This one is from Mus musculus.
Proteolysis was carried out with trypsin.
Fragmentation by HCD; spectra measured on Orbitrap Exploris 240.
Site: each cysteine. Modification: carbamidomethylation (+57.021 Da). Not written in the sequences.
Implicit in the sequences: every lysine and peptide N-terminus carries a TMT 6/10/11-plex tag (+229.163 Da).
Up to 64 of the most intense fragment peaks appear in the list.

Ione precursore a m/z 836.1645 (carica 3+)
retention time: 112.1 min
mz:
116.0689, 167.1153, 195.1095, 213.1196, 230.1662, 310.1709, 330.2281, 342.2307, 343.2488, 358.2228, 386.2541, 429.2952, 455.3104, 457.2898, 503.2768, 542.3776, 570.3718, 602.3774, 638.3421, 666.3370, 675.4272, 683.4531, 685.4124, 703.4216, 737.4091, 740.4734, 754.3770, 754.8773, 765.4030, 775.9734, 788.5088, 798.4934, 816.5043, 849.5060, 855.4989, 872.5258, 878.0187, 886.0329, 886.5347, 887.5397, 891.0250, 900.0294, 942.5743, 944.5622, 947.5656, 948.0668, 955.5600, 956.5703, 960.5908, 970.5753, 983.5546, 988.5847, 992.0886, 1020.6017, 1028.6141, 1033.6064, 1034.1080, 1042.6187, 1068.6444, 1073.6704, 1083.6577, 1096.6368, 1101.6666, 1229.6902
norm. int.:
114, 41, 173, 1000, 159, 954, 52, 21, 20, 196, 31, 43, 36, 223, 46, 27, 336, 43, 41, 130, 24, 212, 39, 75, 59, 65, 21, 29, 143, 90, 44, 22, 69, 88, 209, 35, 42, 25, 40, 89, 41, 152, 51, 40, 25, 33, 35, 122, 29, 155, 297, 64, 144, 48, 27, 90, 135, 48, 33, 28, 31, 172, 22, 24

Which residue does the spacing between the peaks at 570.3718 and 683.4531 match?
The gap equals 113.0813 and corresponds to leucine or isoleucine (L/I), which has a residue mass of 113.0841.

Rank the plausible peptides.
#1 QVLLGDQIPKFTIATLPPP - secure

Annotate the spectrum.
116.0689 y(1)
213.1196 y(2)
310.1709 y(3)
358.2228 b(1)
457.2898 b(2)
570.3718 b(3)
683.4531 b(4)
740.4734 b(5)
855.4989 b(6)
983.5546 b(7)
1096.6368 b(8)
775.9734 b(10)++
849.5060 b(11)++
900.0294 b(12)++
956.5703 b(13)++
992.0886 b(14)++
1042.6187 b(15)++
195.1095 y(2)-H2O
891.0250 b(12)-H2O++
947.5656 b(13)-H2O++
1033.6064 b(15)-H2O++
1034.1080 b(15)-NH3++
330.2281 a(1)
429.2952 a(2)
542.3776 a(3)
955.5600 a(7)
1068.6444 a(8)
455.3104 int. PK
602.3774 int. PKF
703.4216 int. PKFT
816.5043 int. PKFTI
887.5397 int. PKFTIA
230.1662 tag ion
948.0668 b(13)-H2O++ isotope

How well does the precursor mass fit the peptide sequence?
-10.3 ppm, based on a calculated m/z of 836.1732.

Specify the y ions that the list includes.
y1, y2 and y3.

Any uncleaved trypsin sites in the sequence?
1 found, after K10.

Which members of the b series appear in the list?
b1, b2, b3, b4, b5, b6, b7, b8, b10, b11, b12, b13, b14 and b15.